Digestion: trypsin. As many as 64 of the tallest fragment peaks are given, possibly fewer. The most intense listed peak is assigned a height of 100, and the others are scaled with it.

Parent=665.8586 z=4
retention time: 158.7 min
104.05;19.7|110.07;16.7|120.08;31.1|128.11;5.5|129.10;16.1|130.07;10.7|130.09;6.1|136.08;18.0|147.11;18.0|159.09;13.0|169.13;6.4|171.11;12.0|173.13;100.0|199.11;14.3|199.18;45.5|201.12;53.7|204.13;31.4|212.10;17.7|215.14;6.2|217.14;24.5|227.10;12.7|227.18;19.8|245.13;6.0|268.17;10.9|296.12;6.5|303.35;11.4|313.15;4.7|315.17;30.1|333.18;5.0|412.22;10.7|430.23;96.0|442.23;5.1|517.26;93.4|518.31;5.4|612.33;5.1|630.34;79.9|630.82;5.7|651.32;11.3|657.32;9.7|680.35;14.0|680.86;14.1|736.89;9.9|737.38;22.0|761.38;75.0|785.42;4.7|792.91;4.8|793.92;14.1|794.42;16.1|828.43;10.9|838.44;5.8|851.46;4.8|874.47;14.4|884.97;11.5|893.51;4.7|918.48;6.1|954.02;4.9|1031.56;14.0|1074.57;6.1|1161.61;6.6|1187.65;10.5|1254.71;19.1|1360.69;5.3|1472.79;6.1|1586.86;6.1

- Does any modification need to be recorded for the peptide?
  No, none to report.

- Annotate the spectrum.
  147.11	y1 +K
204.13	y2 +G
333.18	y3 +E
430.23	y4 +P
517.26	y5 +S
630.34	y6 +L
761.38	y7 +M
874.47	y8 +I
1254.71	y12
1074.57	y20^2
201.12	b2 +TV
315.17	b3 +N
412.22	b4 +P
657.32	b7 +TSG
129.10	y1-18
130.09	y1-17
612.33	y6-18
828.43	b16-18^2
884.97	b17-18^2
173.13	a2
171.11	int AV
199.11	int PT
199.18	int LI-28
212.10	int NP
217.14	int IM-28
227.10	int PE
227.18	int LI
245.13	int IM
268.17	int PAV
313.15	int NPT
442.23	int PTSGV
104.05	imm. M
110.07	imm. H
159.09	imm. W

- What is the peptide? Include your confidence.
    TVNPTSGVVDWIHPAVLIMLSPEGK | 99%

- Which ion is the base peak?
  At m/z 173.13 the ion is a2, which denotes the first 2 residues (TV), charge 1+, minus CO.

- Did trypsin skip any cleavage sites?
  No site was missed.

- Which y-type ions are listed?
  y1, y2, y3, y4, y5, y6, y7, y8, y12 and y20.

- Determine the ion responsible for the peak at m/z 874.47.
  The annotation at m/z 874.47 is y8, which stands for the last 8 residues (IMLSPEGK), charge 1+.